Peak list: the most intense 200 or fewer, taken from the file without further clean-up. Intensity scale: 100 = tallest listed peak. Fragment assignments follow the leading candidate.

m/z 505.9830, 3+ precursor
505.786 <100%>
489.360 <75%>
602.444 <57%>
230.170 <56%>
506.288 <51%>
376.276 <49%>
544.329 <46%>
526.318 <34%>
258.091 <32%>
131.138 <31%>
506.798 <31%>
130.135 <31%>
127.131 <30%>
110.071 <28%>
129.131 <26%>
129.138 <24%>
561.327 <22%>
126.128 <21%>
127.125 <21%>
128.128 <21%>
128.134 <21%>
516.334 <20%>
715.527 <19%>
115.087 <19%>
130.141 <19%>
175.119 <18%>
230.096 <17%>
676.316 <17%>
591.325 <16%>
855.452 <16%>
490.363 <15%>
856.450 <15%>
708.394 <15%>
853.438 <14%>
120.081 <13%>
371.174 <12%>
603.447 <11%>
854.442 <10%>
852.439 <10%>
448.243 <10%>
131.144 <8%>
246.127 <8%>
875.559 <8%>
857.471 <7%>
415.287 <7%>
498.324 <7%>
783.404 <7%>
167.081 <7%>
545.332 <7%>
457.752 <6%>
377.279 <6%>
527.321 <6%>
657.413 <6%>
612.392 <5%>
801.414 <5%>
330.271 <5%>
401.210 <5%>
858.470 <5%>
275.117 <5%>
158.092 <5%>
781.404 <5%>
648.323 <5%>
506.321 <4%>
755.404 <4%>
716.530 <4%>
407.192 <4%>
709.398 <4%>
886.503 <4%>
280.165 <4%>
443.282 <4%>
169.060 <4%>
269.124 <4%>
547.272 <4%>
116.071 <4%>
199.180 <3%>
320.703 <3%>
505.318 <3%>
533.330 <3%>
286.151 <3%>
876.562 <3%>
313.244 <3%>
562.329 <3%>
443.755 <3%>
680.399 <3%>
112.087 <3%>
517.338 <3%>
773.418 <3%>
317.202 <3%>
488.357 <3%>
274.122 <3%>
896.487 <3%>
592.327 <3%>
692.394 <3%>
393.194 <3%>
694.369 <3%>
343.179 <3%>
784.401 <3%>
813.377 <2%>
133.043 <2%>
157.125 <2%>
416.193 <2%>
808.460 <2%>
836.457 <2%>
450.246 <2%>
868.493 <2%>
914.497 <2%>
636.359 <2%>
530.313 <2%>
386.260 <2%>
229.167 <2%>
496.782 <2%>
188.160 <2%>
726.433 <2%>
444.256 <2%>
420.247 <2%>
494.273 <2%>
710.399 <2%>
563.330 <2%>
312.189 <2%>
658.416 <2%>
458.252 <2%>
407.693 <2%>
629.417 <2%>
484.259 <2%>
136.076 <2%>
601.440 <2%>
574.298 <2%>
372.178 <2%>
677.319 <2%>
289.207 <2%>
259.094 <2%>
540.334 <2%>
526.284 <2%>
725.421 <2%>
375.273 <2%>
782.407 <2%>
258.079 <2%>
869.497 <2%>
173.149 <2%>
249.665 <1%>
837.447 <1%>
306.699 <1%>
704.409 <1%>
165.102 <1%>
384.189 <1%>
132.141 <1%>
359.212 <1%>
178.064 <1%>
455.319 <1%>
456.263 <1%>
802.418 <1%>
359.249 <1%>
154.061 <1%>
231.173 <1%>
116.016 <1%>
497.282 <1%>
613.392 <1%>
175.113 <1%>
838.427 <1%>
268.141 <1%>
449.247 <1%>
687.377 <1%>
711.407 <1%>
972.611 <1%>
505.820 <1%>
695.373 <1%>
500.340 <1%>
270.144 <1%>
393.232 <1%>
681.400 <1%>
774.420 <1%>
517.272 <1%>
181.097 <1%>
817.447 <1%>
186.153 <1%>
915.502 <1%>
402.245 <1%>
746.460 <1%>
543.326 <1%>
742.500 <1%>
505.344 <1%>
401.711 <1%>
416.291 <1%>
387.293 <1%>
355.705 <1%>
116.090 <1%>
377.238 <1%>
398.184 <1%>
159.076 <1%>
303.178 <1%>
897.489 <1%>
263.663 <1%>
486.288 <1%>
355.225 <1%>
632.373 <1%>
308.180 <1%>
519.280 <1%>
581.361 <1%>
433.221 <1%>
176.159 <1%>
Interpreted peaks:
y1: 376.276
y2: 489.360
y3: 602.444
y4: 715.527
y5: 875.559
y6: 972.611
b3: 544.329
b5: 801.414
b5++: 401.210
b6: 914.497
b6++: 457.752
y1-NH3: 359.249
b2-H2O: 169.060
b3-H2O: 526.318
b3-H2O++: 263.663
b4-H2O++: 312.189
b5-H2O: 783.404
b6-H2O: 896.487
a2: 159.076
a3: 516.334
a5: 773.418
a6: 886.503
internal PC[Carbamidomethyl]I: 371.174
internal PC[Carbamidomethyl]II: 484.259
imm(C(cam)): 133.043
cleaved tag: 230.170
reporter ion: 126.128
reporter ion: 127.125
reporter ion: 127.131
reporter ion: 128.128
reporter ion: 128.134
reporter ion: 129.131
reporter ion: 129.138
reporter ion: 130.135
reporter ion: 130.141
reporter ion: 131.138
reporter ion: 131.144
reporter ion iso1: 132.141
cleaved tag iso1: 231.173
internal PC[Carbamidomethyl]I iso1: 372.178
y1 iso1: 377.279
b5++ iso1: 401.711
b6++ iso1: 458.252
y2 iso1: 490.363
a3 iso1: 517.338
b3-H2O iso1: 527.321
b3 iso1: 545.332
y3 iso1: 603.447
y4 iso1: 716.530
a5 iso1: 774.420
b5-H2O iso1: 784.401
b5 iso1: 802.418
y5 iso1: 876.562
b6-H2O iso1: 897.489
b6 iso1: 915.502
Match: EGK[TMT6plex]PC[Carbamidomethyl]IIIK[TMT6plex] (0.99)
Modified residues: a TMT 6/10/11-plex tag on K3, carbamidomethylation on C5 and a TMT 6/10/11-plex tag on K9; Backbone bonds with an ion: 6 of 8; Protein: Sodium/potassium-transporting ATPase subunit beta-1 (Atp1b1, P14094); Species: Mus musculus; Measured neutral mass: 1514.927 Da

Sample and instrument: Source organism: Mus musculus. Sample conditions: strain: C57BL/6N; sex: male and female mixed in TMT set. Protease: trypsin. Peptides were fragmented with HCD and the spectra were recorded on Orbitrap Exploris 240.